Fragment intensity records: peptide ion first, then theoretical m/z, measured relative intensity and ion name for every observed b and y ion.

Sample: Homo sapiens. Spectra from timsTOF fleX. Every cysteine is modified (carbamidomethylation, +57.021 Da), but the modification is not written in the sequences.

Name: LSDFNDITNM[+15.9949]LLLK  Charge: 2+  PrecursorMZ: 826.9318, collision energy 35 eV
productMz:316.150; i:75; ion:b3
productMz:373.281; i:62; ion:y3
productMz:463.219; i:83; ion:b4
productMz:486.365; i:46; ion:y4
productMz:577.262; i:81; ion:b5
productMz:692.289; i:81; ion:b6
productMz:747.443; i:84; ion:y6
productMz:805.373; i:15; ion:b7
productMz:848.491; i:100; ion:y7
productMz:961.575; i:44; ion:y8
productMz:1076.602; i:11; ion:y9
productMz:1167.499; i:44; ion:b10
productMz:1190.645; i:56; ion:y10
productMz:1280.583; i:12; ion:b11
productMz:1337.713; i:24; ion:y11
productMz:1506.751; i:11; ion:b13

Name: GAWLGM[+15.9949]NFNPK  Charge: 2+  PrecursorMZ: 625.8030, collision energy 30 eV
productMz:315.145; i:42; ion:b3
productMz:428.229; i:46; ion:b4
productMz:485.251; i:31; ion:b5
productMz:505.277; i:20; ion:y4
productMz:619.320; i:25; ion:y5
productMz:746.329; i:28; ion:b7
productMz:766.355; i:14; ion:y6
productMz:823.377; i:100; ion:y7
productMz:936.461; i:22; ion:y8
productMz:1007.440; i:33; ion:b9
productMz:1104.493; i:13; ion:b10
productMz:1122.540; i:35; ion:y9

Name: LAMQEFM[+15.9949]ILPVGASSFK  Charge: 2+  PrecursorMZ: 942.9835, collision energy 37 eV
productMz:381.213; i:57; ion:y3
productMz:444.228; i:71; ion:b4
productMz:468.245; i:71; ion:y4
productMz:573.270; i:51; ion:b5
productMz:596.304; i:54; ion:y6
productMz:720.339; i:52; ion:b6
productMz:792.425; i:100; ion:y8
productMz:867.374; i:39; ion:b7
productMz:905.509; i:38; ion:y9
productMz:980.458; i:49; ion:b8
productMz:1018.593; i:52; ion:y10
productMz:1093.542; i:46; ion:b9
productMz:1165.629; i:53; ion:y11
productMz:1289.663; i:31; ion:b11
productMz:1312.697; i:21; ion:y12
productMz:1417.722; i:39; ion:b13

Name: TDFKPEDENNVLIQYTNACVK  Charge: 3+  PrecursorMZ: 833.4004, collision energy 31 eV
productMz:589.298; i:56; ion:b5
productMz:833.368; i:53; ion:b7
productMz:833.417; i:100; ion:y14(2+)
productMz:954.455; i:58; ion:b16(2+)
productMz:983.461; i:67; ion:y8

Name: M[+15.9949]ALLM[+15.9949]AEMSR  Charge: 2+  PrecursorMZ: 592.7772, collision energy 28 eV
productMz:262.151; i:29; ion:y2
productMz:393.191; i:50; ion:y3
productMz:592.283; i:62; ion:b5
productMz:593.271; i:41; ion:y5
productMz:740.307; i:50; ion:y6
productMz:853.391; i:19; ion:y7
productMz:966.475; i:100; ion:y8

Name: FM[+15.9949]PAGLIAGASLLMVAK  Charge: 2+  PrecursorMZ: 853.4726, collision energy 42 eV
productMz:520.222; i:48; ion:b5
productMz:561.343; i:71; ion:y5
productMz:633.307; i:97; ion:b6
productMz:674.427; i:100; ion:y6
productMz:746.391; i:79; ion:b7
productMz:761.459; i:41; ion:y7
productMz:874.449; i:36; ion:b9
productMz:889.518; i:79; ion:y9
productMz:960.555; i:75; ion:y10
productMz:1032.518; i:49; ion:b11
productMz:1073.639; i:40; ion:y11
productMz:1243.744; i:75; ion:y13
productMz:1314.781; i:16; ion:y14
productMz:1411.834; i:33; ion:y15

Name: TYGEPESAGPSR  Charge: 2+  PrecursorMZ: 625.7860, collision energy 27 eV
productMz:265.118; i:75; ion:b2
productMz:322.140; i:27; ion:b3
productMz:416.225; i:74; ion:y4
productMz:451.182; i:100; ion:b4
productMz:487.262; i:46; ion:y5
productMz:677.278; i:11; ion:b6
productMz:703.337; i:32; ion:y7
productMz:800.390; i:55; ion:y8
productMz:835.347; i:25; ion:b8
productMz:892.368; i:49; ion:b9
productMz:929.432; i:60; ion:y9
productMz:986.454; i:60; ion:y10

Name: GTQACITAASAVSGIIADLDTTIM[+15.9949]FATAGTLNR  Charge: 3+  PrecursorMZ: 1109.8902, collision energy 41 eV
productMz:287.135; i:79; ion:b3
productMz:289.162; i:51; ion:y2
productMz:358.172; i:11; ion:b4
productMz:402.246; i:40; ion:y3
productMz:503.294; i:58; ion:y4
productMz:518.203; i:62; ion:b5
productMz:560.315; i:91; ion:y5
productMz:605.816; i:26; ion:y11(2+)
productMz:631.287; i:47; ion:b6
productMz:631.352; i:29; ion:y6
productMz:706.864; i:52; ion:y13(2+)
productMz:732.335; i:45; ion:b7
productMz:732.400; i:32; ion:y7
productMz:803.372; i:48; ion:b8
productMz:803.437; i:21; ion:y8
productMz:874.409; i:54; ion:b9
productMz:950.505; i:42; ion:y9
productMz:961.441; i:45; ion:b10
productMz:970.493; i:35; ion:y18(2+)
productMz:1032.478; i:20; ion:b11
productMz:1097.541; i:23; ion:y10
productMz:1099.062; i:83; ion:y21(2+)
productMz:1131.546; i:60; ion:b12
productMz:1148.596; i:64; ion:y22(2+)
productMz:1184.115; i:100; ion:y23(2+)
productMz:1210.625; i:34; ion:y11
productMz:1218.578; i:66; ion:b13
productMz:1227.631; i:57; ion:y24(2+)
productMz:1263.149; i:83; ion:y25(2+)
productMz:1275.600; i:44; ion:b14
productMz:1298.668; i:62; ion:y26(2+)
productMz:1311.673; i:10; ion:y12
productMz:1349.192; i:40; ion:y27(2+)
productMz:1412.720; i:26; ion:y13
productMz:1501.768; i:55; ion:b16
productMz:1527.747; i:14; ion:y14
productMz:1687.832; i:33; ion:b18

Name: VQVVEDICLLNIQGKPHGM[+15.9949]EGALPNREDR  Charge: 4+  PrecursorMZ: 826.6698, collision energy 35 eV
productMz:228.134; i:69; ion:b2
productMz:327.203; i:64; ion:b3
productMz:426.271; i:67; ion:b4
productMz:514.268; i:96; ion:y9(2+)
productMz:555.314; i:54; ion:b5
productMz:575.290; i:59; ion:y4
productMz:670.341; i:62; ion:b6
productMz:689.333; i:100; ion:y5
productMz:783.425; i:26; ion:b7
productMz:797.873; i:65; ion:y14(2+)
productMz:890.431; i:76; ion:y16(2+)
productMz:943.455; i:48; ion:b8
productMz:954.461; i:19; ion:y17(2+)
productMz:1011.003; i:63; ion:y18(2+)
productMz:1027.528; i:75; ion:y9
productMz:1056.539; i:39; ion:b9
productMz:1068.024; i:62; ion:y19(2+)
productMz:1261.124; i:9; ion:y22(2+)
productMz:1439.700; i:40; ion:y25(2+)

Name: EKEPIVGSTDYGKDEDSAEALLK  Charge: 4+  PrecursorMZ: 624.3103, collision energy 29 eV
productMz:387.187; i:56; ion:b3
productMz:444.318; i:63; ion:y4
productMz:484.240; i:51; ion:b4
productMz:597.324; i:100; ion:b5
productMz:638.325; i:82; ion:y12(2+)
productMz:696.393; i:48; ion:b6
productMz:719.857; i:58; ion:y13(2+)
productMz:731.430; i:41; ion:y7
productMz:753.414; i:32; ion:b7
productMz:777.370; i:81; ion:y14(2+)
productMz:827.894; i:71; ion:y15(2+)
productMz:871.410; i:41; ion:y16(2+)
productMz:882.402; i:92; ion:b16(2+)
productMz:899.921; i:86; ion:y17(2+)
productMz:941.494; i:20; ion:b9
productMz:949.455; i:13; ion:y18(2+)
productMz:961.437; i:57; ion:b18(2+)
productMz:1090.526; i:83; ion:y10
productMz:1218.621; i:41; ion:y11
productMz:1219.584; i:22; ion:b11
productMz:1275.643; i:9; ion:y12

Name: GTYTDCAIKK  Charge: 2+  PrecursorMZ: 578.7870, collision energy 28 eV
productMz:423.187; i:63; ion:b4
productMz:459.329; i:71; ion:y4
productMz:619.360; i:87; ion:y5
productMz:734.387; i:100; ion:y6
productMz:769.282; i:13; ion:b7
productMz:835.434; i:57; ion:y7
productMz:882.366; i:55; ion:b8
productMz:998.498; i:63; ion:y8

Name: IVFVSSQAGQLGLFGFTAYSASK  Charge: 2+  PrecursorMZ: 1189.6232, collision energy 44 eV
productMz:392.214; i:66; ion:y4
productMz:546.329; i:87; ion:b5
productMz:626.314; i:76; ion:y6
productMz:832.456; i:66; ion:b8
productMz:931.452; i:53; ion:y9
productMz:1017.536; i:84; ion:b10
productMz:1078.520; i:47; ion:y10
productMz:1191.604; i:100; ion:y11
productMz:1248.626; i:12; ion:y12
productMz:1617.827; i:24; ion:y16

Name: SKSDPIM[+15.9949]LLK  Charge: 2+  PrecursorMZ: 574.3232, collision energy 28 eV
productMz:216.134; i:97; ion:b2
productMz:303.166; i:100; ion:b3
productMz:418.193; i:100; ion:b4
productMz:515.246; i:65; ion:b5
productMz:520.316; i:49; ion:y4
productMz:628.330; i:77; ion:b6
productMz:730.453; i:88; ion:y6
productMz:775.365; i:51; ion:b7
productMz:845.480; i:85; ion:y7
productMz:888.450; i:78; ion:b8
productMz:932.512; i:88; ion:y8
productMz:1001.534; i:35; ion:b9

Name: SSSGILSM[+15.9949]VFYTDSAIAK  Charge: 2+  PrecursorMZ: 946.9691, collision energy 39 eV
productMz:175.071; i:12; ion:b2
productMz:331.234; i:60; ion:y3
productMz:432.209; i:100; ion:b5
productMz:489.303; i:63; ion:y5
productMz:545.293; i:27; ion:b6
productMz:604.330; i:31; ion:y6
productMz:632.325; i:71; ion:b7
productMz:705.378; i:65; ion:y7
productMz:779.360; i:72; ion:b8
productMz:868.441; i:56; ion:y8
productMz:878.429; i:64; ion:b9
productMz:1015.509; i:78; ion:y9
productMz:1025.497; i:92; ion:b10
productMz:1114.578; i:77; ion:y10
productMz:1188.561; i:62; ion:b11
productMz:1261.613; i:67; ion:y11
productMz:1348.645; i:58; ion:y12
productMz:1404.635; i:29; ion:b13
productMz:1461.729; i:40; ion:y13